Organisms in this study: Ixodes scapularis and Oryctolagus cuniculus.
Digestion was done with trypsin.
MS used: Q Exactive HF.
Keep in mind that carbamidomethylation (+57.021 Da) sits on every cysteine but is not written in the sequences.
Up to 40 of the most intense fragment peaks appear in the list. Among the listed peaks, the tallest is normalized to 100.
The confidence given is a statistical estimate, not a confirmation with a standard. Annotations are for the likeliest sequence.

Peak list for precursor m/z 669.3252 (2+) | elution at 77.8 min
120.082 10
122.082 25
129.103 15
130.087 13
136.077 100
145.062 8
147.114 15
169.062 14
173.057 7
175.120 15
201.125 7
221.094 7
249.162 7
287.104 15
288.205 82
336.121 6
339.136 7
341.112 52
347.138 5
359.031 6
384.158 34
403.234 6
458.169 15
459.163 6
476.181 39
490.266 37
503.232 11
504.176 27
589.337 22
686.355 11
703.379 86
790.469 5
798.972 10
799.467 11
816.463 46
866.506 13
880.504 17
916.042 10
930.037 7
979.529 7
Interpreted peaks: 175.12: y1 +R; 288.21: y2 +L; 403.23: y3 +D; 490.27: y4 +S; 589.34: y5 +V; 703.38: y6 +N; 816.46: y7 +I; 979.53: y8 +Y; 686.36: y6-NH3; 169.06: b2-H2O; 341.11: b4-H2O; 504.18: b5-H2O; 145.06: GN(+0.98)-CO internal; 173.06: GN(+0.98) internal; 221.09: GY internal; 336.12: N(+0.98)GY internal; 136.08: imm. Y
Leading candidate: EGN(+0.98)GYINVSDLR
Posterior probability: 98%
Could also be: none in contention
Chemical formula: C56H88N16O22
Monoisotopic mass: 1336.6259 Da
Mass error: +7.4 ppm
Bond coverage: 8 of 11
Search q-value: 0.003